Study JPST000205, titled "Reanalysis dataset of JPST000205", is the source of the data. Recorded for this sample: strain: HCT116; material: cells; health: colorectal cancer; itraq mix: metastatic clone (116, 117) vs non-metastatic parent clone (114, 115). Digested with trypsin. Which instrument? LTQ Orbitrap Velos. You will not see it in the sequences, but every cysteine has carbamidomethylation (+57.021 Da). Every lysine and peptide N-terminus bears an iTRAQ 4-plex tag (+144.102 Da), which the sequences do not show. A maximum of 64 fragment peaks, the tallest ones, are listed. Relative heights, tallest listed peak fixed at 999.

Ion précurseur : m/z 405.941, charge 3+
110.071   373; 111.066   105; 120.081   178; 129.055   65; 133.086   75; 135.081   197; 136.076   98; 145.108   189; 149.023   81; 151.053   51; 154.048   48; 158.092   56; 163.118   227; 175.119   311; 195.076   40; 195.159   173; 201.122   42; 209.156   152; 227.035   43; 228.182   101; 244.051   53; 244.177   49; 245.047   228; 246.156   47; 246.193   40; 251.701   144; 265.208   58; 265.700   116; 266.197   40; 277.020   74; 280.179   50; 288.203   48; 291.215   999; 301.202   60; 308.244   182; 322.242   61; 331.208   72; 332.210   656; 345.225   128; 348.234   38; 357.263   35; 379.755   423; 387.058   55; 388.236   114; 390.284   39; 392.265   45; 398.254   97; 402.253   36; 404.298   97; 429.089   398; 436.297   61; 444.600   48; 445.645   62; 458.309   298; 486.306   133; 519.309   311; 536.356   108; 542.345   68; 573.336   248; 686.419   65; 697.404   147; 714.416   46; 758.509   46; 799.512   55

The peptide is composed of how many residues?
The peptide is 8 residues long.

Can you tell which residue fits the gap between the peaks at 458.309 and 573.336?
The gap amounts to 115.027; the matching residue is aspartate (D) at residue mass 115.027.

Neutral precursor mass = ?
1214.801 Da [(m/z − 1.00728) × 3].

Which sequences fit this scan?
* KLLDIVAR	confident

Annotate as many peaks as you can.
{"175.119": "y1", "246.156": "y2", "345.225": "y3", "458.309": "y4", "573.336": "y5", "686.419": "y6", "209.156": "b1++", "265.700": "b2++", "322.242": "b3++", "758.509": "b4", "379.755": "b4++", "436.297": "b5++", "158.092": "y1-NH3", "145.108": "cleaved tag", "266.197": "b2++ isotope"}

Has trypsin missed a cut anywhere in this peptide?
n = 1; after K1.